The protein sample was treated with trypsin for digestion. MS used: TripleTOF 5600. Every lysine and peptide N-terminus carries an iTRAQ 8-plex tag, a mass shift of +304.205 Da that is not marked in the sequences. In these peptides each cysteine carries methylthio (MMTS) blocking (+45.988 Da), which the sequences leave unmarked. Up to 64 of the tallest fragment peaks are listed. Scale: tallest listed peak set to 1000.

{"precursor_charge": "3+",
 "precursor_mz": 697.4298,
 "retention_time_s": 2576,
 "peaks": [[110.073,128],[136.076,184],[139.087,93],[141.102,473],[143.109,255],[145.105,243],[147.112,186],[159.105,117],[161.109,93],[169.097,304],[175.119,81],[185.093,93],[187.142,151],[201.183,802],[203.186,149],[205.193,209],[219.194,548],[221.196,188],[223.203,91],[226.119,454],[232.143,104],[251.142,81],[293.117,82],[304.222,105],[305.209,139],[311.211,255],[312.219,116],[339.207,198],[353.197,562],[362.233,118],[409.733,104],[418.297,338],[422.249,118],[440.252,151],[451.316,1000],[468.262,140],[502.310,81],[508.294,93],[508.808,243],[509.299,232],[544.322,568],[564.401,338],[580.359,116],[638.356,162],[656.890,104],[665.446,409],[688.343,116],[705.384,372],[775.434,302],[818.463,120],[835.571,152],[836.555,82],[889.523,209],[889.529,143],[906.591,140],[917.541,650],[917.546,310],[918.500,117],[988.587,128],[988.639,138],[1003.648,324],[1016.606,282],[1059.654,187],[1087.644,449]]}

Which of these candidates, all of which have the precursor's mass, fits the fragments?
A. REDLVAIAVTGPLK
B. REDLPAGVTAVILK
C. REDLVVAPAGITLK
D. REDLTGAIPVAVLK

C, sequence REDLVVAPAGITLK. Matched fragment ions of the b and y series: 8 for A, 6 for B, 16 for C and 6 for D.

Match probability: 99%
Fragment assignments: 451.316 -> y1; 564.401 -> y2; 665.446 -> y3; 835.571 -> y5; 906.591 -> y6; 1003.648 -> y7; 705.384 -> b3; 353.197 -> b3 2+; 818.463 -> b4; 409.733 -> b4 2+; 917.541 -> b5; 1016.606 -> b6; 508.808 -> b6 2+; 1087.644 -> b7; 544.322 -> b7 2+; 656.890 -> b10 2+; 688.343 -> b3-NH3; 1059.654 -> a7; 226.119 -> internal PAG; 440.252 -> internal PAGIT